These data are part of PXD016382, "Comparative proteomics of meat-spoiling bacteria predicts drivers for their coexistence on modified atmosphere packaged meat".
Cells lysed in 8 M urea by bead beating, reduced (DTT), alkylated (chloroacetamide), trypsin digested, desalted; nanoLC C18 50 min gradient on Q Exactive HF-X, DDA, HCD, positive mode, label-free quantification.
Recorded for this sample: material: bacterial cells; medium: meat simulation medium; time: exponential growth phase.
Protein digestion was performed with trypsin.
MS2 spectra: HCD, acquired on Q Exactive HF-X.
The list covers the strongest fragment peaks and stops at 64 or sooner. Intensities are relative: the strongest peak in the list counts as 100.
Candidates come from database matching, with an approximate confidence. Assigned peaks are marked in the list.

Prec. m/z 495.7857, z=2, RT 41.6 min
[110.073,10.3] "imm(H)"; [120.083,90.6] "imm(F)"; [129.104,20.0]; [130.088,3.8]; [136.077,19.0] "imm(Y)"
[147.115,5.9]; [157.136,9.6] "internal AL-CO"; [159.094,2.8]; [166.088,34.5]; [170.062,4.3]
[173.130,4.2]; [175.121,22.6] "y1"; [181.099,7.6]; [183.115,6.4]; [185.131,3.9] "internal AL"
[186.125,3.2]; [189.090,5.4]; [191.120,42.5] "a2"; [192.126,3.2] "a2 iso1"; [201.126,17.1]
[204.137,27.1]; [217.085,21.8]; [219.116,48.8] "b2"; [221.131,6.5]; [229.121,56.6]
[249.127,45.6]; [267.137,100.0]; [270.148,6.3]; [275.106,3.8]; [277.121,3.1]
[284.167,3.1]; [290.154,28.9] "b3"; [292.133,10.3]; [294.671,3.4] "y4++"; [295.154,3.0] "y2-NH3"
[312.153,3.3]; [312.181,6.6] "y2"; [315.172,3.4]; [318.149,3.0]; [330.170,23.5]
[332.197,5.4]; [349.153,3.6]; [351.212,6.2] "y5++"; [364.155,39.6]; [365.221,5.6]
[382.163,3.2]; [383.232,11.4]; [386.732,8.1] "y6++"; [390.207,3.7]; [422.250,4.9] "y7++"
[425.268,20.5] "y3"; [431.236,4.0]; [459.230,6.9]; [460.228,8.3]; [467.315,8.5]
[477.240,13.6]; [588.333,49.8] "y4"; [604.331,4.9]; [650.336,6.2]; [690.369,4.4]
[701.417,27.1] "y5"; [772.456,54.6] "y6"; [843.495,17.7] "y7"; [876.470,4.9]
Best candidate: FAALYLHR
Posterior probability: 99%
Could also be: none
Modified residues: none; Elemental formula: C48H71N13O10; Precursor error: +12.3 ppm; Share of listed intensity explained: 46%; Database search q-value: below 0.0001; Precursor neutral mass: 989.557 Da; Order taken from the database: none